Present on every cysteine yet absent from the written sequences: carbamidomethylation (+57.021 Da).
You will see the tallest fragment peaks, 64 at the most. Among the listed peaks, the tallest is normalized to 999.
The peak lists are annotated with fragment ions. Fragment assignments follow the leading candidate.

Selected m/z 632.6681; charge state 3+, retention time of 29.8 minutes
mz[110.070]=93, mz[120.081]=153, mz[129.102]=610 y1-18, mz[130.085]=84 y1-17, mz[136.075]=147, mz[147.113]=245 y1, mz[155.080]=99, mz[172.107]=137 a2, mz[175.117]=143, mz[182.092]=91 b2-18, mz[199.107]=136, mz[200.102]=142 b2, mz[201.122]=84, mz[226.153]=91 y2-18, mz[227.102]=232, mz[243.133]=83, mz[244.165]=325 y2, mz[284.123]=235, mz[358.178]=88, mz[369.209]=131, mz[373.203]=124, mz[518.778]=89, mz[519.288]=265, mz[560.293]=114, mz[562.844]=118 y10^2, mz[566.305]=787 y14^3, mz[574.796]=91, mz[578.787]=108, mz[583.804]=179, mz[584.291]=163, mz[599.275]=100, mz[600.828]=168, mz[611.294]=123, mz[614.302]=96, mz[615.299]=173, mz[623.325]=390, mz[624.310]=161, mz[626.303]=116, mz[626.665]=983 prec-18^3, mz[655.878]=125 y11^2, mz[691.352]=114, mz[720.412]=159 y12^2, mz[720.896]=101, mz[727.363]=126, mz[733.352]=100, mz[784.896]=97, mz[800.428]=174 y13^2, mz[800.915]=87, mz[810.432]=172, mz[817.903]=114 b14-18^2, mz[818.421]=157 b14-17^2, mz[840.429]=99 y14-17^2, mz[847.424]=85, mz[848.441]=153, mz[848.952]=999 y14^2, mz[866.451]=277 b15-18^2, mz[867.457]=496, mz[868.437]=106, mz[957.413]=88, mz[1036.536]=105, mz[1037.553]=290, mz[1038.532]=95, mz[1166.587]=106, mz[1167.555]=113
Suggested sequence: QAPCEWAIRNIGQKPK
Posterior probability: 90%

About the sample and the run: The sample: run type: standard. The fragmentation method was HCD. These are synthetic peptides, not a digest.